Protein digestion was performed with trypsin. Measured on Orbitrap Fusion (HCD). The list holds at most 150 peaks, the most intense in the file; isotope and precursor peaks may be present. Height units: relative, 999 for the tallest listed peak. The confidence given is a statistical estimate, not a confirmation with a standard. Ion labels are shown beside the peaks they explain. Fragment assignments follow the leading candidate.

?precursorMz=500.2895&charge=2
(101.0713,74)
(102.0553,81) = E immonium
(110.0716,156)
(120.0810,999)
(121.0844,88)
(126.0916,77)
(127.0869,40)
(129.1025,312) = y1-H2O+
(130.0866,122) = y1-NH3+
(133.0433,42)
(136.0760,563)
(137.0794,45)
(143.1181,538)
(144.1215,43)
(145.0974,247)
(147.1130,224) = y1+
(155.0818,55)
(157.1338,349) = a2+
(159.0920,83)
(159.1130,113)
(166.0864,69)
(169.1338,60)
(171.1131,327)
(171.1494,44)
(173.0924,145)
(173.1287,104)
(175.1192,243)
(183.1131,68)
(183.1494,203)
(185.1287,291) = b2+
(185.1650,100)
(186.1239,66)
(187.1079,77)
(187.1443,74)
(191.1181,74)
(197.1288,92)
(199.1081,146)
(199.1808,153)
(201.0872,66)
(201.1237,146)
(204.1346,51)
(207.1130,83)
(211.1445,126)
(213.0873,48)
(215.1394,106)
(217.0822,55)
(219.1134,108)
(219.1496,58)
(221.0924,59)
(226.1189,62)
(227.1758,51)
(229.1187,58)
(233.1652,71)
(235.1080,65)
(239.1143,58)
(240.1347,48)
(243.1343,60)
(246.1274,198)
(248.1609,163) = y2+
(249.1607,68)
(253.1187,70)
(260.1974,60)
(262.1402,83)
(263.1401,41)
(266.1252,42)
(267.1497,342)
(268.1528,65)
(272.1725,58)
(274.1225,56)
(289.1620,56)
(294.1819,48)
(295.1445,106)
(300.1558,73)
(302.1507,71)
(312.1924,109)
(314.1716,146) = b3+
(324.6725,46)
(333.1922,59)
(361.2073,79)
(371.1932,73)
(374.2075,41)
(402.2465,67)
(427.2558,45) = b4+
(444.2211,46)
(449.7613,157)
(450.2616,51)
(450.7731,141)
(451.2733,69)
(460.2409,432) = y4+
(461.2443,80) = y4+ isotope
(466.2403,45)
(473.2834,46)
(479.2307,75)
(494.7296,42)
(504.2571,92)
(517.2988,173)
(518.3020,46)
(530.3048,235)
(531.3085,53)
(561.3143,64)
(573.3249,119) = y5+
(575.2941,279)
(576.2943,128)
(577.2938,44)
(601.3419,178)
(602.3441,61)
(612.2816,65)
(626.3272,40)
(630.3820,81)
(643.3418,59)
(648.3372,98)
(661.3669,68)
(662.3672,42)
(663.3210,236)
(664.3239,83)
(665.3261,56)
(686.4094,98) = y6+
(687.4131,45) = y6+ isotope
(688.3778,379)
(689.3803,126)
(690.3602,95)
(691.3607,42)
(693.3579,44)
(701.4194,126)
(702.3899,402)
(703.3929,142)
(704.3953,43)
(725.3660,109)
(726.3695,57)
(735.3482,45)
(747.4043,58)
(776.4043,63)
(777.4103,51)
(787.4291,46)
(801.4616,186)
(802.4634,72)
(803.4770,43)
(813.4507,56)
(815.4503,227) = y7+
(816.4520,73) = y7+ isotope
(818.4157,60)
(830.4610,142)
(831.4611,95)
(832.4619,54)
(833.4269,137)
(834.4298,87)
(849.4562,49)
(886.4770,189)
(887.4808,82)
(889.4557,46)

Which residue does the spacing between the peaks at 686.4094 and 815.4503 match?
Spacing 129.0409 -> glutamate (E), residue mass 129.0426.

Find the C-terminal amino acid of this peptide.
Lysine (K)

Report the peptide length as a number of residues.
9 residues.

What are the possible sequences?
LAELLPDTK [0.99]

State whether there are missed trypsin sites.
Missed sites: 0.

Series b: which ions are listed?
b2, b3 and b4.

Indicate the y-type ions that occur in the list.
y1, y2, y4, y5, y6 and y7.